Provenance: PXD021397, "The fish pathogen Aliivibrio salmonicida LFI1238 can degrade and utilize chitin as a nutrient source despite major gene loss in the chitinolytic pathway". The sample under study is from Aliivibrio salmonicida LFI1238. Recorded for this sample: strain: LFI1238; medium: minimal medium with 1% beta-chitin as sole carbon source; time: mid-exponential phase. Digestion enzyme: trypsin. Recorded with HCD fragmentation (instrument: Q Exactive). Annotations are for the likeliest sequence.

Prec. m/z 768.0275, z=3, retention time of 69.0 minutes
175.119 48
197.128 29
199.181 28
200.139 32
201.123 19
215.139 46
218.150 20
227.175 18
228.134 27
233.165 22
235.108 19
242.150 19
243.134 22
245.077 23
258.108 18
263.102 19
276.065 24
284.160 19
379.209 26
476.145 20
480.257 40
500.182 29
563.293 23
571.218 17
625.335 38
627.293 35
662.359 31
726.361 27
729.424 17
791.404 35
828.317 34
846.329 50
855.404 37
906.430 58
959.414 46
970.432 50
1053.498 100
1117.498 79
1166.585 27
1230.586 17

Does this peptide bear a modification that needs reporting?
Yes, modified as follows: carbamidomethylation on C3 and oxidation on M16.

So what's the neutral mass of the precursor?
Take the m/z, subtract 1.00728, multiply what remains by 3, and you get 2301.061 Da.

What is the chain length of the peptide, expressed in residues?
Residue count: 20.

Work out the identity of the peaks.
175.119,y1
379.209,y3
480.257,y4
627.293,y5
726.361,y6
855.404,y7
970.432,y8
1117.498,y9
1230.586,y10
243.134,b2
846.329,b8
959.414,b9
563.293,y5-CH4SO
662.359,y6-CH4SO
791.404,y7-CH4SO
906.430,y8-CH4SO
1053.498,y9-CH4SO
1166.585,y10-CH4SO
500.182,b4-H2O
571.218,b5-H2O
828.317,b8-H2O
215.139,a2
199.181,LL-CO internal
227.175,LL internal
235.108,FD-CO internal
242.150,GAL internal
245.077,DE internal
258.108,AEG internal
263.102,FD internal
276.065,C(cam)D internal
476.145,C(cam)DAE internal

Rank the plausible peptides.
EIC(cam)DAEGALLIFDEVM(ox)TGFR - very high, 99%